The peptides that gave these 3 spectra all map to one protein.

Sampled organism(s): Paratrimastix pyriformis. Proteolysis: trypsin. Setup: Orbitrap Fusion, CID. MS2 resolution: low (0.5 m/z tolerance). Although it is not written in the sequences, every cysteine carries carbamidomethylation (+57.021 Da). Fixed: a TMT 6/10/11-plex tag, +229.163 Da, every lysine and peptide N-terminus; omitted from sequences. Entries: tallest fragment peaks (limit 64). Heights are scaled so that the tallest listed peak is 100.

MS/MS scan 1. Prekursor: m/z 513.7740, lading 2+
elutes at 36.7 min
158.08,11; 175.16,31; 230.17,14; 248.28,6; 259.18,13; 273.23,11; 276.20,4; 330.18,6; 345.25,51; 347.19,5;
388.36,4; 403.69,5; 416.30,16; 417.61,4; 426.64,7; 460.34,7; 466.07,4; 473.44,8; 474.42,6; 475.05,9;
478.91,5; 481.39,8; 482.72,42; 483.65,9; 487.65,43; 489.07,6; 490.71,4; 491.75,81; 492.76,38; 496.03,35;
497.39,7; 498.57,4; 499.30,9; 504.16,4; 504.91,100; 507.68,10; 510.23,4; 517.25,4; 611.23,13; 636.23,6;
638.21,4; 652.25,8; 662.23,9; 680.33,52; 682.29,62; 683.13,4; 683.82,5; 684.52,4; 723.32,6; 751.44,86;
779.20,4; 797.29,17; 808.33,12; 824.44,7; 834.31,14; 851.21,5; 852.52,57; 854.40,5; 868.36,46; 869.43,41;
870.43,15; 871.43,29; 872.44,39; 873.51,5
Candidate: DATYATR
Probability: 99%
Peak annotations: y1 = 175.16, y2 = 276.20, y3 = 347.19, y4 = 510.23, y5 = 611.23, y6 = 682.29, b1 = 345.25, b2 = 416.30, b3 = 517.25, b4 = 680.33, b5 = 751.44, b6 = 852.52, y1-NH3 = 158.08, y2-NH3 = 259.18, y3-NH3 = 330.18, b3-H2O = 499.30, a2 = 388.36, a6 = 824.44, p-H2O^2 = 504.91, y6 isotope = 683.13

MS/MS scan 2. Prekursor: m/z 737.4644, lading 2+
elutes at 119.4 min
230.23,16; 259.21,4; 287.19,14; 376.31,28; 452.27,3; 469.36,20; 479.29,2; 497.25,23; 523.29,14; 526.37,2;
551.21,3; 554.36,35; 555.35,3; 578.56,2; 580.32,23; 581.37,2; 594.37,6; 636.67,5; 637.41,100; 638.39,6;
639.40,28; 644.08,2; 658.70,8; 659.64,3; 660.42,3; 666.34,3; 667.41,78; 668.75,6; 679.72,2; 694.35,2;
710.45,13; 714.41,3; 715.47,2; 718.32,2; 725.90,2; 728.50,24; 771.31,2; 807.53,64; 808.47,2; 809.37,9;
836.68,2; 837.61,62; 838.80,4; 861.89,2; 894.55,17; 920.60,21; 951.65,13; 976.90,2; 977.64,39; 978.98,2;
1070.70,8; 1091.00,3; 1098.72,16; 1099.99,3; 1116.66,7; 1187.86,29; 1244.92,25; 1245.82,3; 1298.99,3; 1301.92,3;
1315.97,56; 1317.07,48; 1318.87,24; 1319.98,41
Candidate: GPLGLAVGGFK
Probability: 99%
Peak annotations: y1 = 376.31, y2 = 523.29, y3 = 580.32, y4 = 637.41, y6 = 807.53, y7 = 920.60, y8 = 977.64, y10 = 1187.86, y10^2 = 594.37, b1 = 287.19, b3 = 497.25, b4 = 554.36, b5 = 667.41, b7 = 837.61, b8 = 894.55, b9 = 951.65, b10 = 1098.72, b3-H2O = 479.29, a1 = 259.21, a3 = 469.36, a6 = 710.45, a10 = 1070.70, p-H2O^2 = 728.50, b4 isotope = 555.35, y3 isotope = 581.37, y4 isotope = 638.39, y6 isotope = 808.47, b7 isotope = 838.80

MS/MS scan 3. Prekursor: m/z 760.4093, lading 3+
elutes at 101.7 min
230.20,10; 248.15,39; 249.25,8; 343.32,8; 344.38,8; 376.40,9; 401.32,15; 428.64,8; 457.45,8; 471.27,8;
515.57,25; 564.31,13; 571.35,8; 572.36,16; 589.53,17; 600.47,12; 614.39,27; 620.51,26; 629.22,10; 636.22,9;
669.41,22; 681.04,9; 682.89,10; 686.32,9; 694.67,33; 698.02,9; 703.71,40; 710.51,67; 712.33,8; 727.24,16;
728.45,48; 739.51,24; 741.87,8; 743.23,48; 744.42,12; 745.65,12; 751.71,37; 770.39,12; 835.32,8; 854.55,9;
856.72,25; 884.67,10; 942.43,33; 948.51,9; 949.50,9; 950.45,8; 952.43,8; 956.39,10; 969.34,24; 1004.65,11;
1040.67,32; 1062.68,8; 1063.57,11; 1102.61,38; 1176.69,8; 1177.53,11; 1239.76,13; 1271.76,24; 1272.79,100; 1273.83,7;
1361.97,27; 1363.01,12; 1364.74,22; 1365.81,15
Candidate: NATVAGLLAHCGDVVTAGAPR
Probability: 99%
Peak annotations: y3 = 343.32, y5 = 471.27, y6 = 572.36, y8 = 770.39, y10 = 942.43, y11 = 1102.61, y12 = 1239.76, y12^2 = 620.51, y14^2 = 712.33, b1 = 344.38, b5 = 686.32, b6 = 743.23, b7 = 856.72, b9 = 1040.67, b10 = 1177.53, b10^2 = 589.53, b12^2 = 698.02, b15^2 = 854.55, b18^2 = 969.34, b19^2 = 1004.65, b8-NH3 = 952.43, b11^2 or b5-NH3 = 669.41, b6 isotope = 744.42

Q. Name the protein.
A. Phosphoenolpyruvate synthase (PAPYR_4455, A0ABQ8UQ76).